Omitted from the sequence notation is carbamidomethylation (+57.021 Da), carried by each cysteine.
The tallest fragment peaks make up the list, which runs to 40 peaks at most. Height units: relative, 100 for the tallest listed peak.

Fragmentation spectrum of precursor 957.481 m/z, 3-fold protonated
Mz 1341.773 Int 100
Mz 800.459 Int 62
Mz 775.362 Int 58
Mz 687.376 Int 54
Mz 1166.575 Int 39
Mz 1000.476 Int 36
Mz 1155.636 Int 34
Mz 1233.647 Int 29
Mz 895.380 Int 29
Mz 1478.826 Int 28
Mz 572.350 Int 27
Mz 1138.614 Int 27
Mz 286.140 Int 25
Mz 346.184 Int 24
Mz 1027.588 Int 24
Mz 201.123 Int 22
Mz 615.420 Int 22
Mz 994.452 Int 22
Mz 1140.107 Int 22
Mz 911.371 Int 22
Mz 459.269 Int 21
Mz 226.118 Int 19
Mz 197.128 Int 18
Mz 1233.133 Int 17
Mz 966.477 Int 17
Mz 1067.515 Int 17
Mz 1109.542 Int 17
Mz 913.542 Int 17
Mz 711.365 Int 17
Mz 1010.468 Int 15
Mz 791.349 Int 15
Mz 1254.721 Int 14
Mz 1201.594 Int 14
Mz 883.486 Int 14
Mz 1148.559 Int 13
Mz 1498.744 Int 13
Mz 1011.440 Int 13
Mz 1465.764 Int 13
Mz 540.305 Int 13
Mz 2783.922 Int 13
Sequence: GVEVYFAGNNISSDYVQNLIDIIGNR
Confidence: 0.90
Close rivals: none close
Mods: none
Theoretical neutral mass: 2869.4246 Da
Bonds covered: 10 of 25
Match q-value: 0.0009
Observed mass: 2869.421 Da
Marked peaks:
286.140 → b(3)
346.184 → y(3)
459.269 → y(4)
572.350 → y(5)
687.376 → y(6)
800.459 → y(7)
913.542 → y(8)
1027.588 → y(9)
1138.614 → y(10)-NH3
1155.636 → y(10)
1254.721 → y(11)

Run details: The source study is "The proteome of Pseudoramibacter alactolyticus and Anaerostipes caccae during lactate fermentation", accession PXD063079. Species in the dataset: Anaerostipes caccae and Pseudoramibacter alactolyticus. Experimental condition: material: cells; time: mid-exponential phase. The digest was prepared with trypsin. The mass spectrometer used was Q Exactive, with HCD as the fragmentation method.